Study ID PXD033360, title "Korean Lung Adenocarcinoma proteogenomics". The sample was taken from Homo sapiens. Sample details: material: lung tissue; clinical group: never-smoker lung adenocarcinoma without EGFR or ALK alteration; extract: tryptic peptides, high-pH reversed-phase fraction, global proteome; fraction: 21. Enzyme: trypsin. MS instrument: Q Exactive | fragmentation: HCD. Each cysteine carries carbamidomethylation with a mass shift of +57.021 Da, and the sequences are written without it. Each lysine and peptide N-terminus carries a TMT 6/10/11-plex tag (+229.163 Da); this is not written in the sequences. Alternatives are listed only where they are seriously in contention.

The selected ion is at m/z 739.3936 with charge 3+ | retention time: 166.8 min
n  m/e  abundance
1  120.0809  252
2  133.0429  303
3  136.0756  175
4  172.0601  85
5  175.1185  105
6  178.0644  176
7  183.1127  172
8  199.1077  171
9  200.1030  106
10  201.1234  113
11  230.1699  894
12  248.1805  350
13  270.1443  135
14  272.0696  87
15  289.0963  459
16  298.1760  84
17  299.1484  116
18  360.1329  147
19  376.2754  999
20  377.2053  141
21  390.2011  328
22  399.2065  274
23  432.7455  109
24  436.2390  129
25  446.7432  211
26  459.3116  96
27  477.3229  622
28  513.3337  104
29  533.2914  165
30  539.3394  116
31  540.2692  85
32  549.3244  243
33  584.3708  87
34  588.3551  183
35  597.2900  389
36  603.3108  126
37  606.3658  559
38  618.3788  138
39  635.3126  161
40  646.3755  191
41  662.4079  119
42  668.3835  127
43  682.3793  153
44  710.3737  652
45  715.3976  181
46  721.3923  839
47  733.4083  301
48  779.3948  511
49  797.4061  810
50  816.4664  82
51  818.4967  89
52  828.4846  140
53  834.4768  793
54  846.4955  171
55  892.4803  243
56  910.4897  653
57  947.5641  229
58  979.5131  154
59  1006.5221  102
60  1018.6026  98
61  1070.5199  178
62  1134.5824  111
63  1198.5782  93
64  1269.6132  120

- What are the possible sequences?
  1) M(+15.99)YGISLCQAILDETK: 99%

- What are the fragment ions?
  133.0429 [Imm-C(cam)] | 136.0756 [Imm-Y] | 183.1127 [IS-H2O internal] | 200.1030 [QA internal] | 201.1234 [IS internal] | 230.1699 [cleaved tag] | 289.0963 [CQ internal] | 360.1329 [CQA internal] | 376.2754 [y1] | 377.2053 [b1] | 459.3116 [y2-H2O] | 477.3229 [y2] | 533.2914 [b3-CH4SO] | 540.2692 [b2] | 588.3551 [y3-H2O] | 597.2900 [b3] | 606.3658 [y3] | 646.3755 [b4-CH4SO] | 682.3793 [a4] | 710.3737 [b4] | 721.3923 [y4] | 733.4083 [b5-CH4SO] | 779.3948 [b5-H2O] | 797.4061 [b5] | 816.4664 [y5-H2O] | 834.4768 [y5] | 846.4955 [b6-CH4SO] | 892.4803 [b6-H2O] | 910.4897 [b6] | 947.5641 [y6] | 1006.5221 [b7-CH4SO] | 1018.6026 [y7] | 1070.5199 [b7] | 1134.5824 [b8-CH4SO] | 1198.5782 [b8] | 1269.6132 [b9]